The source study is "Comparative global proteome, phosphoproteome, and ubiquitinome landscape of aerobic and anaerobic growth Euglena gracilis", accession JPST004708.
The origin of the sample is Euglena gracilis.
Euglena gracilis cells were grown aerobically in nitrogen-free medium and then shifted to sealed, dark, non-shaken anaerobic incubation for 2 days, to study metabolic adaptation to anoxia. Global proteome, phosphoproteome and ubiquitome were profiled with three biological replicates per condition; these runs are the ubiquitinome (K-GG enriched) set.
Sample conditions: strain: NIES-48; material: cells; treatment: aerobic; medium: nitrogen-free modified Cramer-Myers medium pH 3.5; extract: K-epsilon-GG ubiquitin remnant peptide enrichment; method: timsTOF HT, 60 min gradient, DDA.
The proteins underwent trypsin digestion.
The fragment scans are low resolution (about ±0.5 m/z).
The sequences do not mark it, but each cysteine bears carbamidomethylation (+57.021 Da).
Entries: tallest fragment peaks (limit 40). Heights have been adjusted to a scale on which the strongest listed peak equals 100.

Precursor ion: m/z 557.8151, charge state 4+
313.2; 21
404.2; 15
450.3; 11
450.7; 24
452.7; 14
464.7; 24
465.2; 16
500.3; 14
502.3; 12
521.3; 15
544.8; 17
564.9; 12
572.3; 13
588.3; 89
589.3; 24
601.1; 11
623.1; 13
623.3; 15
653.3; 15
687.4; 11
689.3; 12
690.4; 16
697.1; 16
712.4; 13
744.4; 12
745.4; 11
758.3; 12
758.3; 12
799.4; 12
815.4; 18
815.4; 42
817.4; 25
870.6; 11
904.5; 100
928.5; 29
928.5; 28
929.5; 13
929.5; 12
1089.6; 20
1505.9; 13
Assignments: y3 at 404.2 | y5 at 588.3 | y6 at 689.3 | y8 at 817.4 | y9 at 904.5 | y9++ at 452.7 | y11++ at 544.8 | b7 at 815.4 | b8 at 928.5 | b8++ at 464.7 | b9++ at 521.3 | y8-H2O at 799.4 | y10-H2O++ at 500.3 | y5 iso1 at 589.3
Match: MKHIAAYLLVALSGATPSKEK
Assignment confidence: very likely, 90%
Alternatives: none in contention
Mass error: -3.8 ppm | Intensity explained: 53% | From protein: 60S large subunit ribosomal protein P2 (A0A7L5NVS3) | Neutral mass: 2227.231 Da